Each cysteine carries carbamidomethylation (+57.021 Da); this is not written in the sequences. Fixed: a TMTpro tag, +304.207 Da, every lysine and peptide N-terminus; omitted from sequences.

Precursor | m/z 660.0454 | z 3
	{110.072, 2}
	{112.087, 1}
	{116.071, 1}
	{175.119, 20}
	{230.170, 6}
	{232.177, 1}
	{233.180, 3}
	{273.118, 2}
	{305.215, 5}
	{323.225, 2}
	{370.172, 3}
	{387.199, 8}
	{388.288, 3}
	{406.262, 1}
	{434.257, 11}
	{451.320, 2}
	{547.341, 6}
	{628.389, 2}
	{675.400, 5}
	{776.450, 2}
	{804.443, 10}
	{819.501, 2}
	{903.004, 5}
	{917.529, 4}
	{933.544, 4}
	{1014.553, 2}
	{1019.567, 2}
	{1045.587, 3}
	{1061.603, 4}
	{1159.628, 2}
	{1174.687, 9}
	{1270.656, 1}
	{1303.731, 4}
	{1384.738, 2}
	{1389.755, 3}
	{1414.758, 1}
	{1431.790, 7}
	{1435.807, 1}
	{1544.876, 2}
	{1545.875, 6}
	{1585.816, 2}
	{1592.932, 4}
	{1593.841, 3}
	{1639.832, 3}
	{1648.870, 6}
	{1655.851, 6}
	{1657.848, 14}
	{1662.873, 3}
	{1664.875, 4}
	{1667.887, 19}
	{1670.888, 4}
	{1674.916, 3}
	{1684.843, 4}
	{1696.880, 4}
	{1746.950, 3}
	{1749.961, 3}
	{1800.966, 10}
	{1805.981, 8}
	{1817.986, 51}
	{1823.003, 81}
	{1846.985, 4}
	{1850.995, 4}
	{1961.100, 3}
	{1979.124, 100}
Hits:
* EIQELQNKPDR [very high, 99%]
Mods: only the fixed ones
Monoisotopic mass: 1977.1140 Da
Mass error: +0.2 ppm
Explained intensity: 23%
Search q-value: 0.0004
Protein match: Afadin (AFDN, A0A9F3QVP2)
Residues: 1140-1150
Observed mass: 1977.114 Da
Order taken from the database: P9-D10
Marked peaks:
	{110.072, 2} = unassigned
	{112.087, 1} = imm(R-NH3)
	{116.071, 1} = unassigned
	{175.119, 20} = y1
	{230.170, 6} = unassigned
	{232.177, 1} = unassigned
	{233.180, 3} = unassigned
	{273.118, 2} = y2-NH3
	{305.215, 5} = cleaved tag
	{323.225, 2} = unassigned
	{370.172, 3} = y3-NH3
	{387.199, 8} = y3
	{388.288, 3} = unassigned
	{406.262, 1} = a1
	{434.257, 11} = b1
	{451.320, 2} = unassigned
	{547.341, 6} = b2
	{628.389, 2} = unassigned
	{675.400, 5} = b3
	{776.450, 2} = a4
	{804.443, 10} = b4
	{819.501, 2} = y4
	{903.004, 5} = unassigned
	{917.529, 4} = b5
	{933.544, 4} = y5
	{1014.553, 2} = unassigned
	{1019.567, 2} = unassigned
	{1045.587, 3} = b6
	{1061.603, 4} = y6
	{1159.628, 2} = b7
	{1174.687, 9} = y7
	{1270.656, 1} = unassigned
	{1303.731, 4} = y8
	{1384.738, 2} = unassigned
	{1389.755, 3} = unassigned
	{1414.758, 1} = y9-NH3
	{1431.790, 7} = y9
	{1435.807, 1} = unassigned
	{1544.876, 2} = y10
	{1545.875, 6} = unassigned
	{1585.816, 2} = unassigned
	{1592.932, 4} = unassigned
	{1593.841, 3} = unassigned
	{1639.832, 3} = unassigned
	{1648.870, 6} = unassigned
	{1655.851, 6} = unassigned
	{1657.848, 14} = unassigned
	{1662.873, 3} = unassigned
	{1664.875, 4} = unassigned
	{1667.887, 19} = unassigned
	{1670.888, 4} = unassigned
	{1674.916, 3} = unassigned
	{1684.843, 4} = unassigned
	{1696.880, 4} = unassigned
	{1746.950, 3} = unassigned
	{1749.961, 3} = unassigned
	{1800.966, 10} = unassigned
	{1805.981, 8} = unassigned
	{1817.986, 51} = unassigned
	{1823.003, 81} = unassigned
	{1846.985, 4} = unassigned
	{1850.995, 4} = unassigned
	{1961.100, 3} = unassigned
	{1979.124, 100} = unassigned

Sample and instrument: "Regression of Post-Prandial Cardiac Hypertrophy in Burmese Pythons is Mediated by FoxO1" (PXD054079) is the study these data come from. Taxonomy: Python bivittatus. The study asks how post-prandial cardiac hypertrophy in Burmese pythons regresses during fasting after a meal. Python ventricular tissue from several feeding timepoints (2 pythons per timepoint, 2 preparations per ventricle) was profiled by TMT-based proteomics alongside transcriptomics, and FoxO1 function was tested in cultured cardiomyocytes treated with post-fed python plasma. Experimental condition: material: heart ventricle tissue; mixed: pooled feeding timepoints (TMT multiplex). Digestion: trypsin. Note that the instrument was Q Exactive HF-X. Note that fragments of known charge are reported as if singly charged.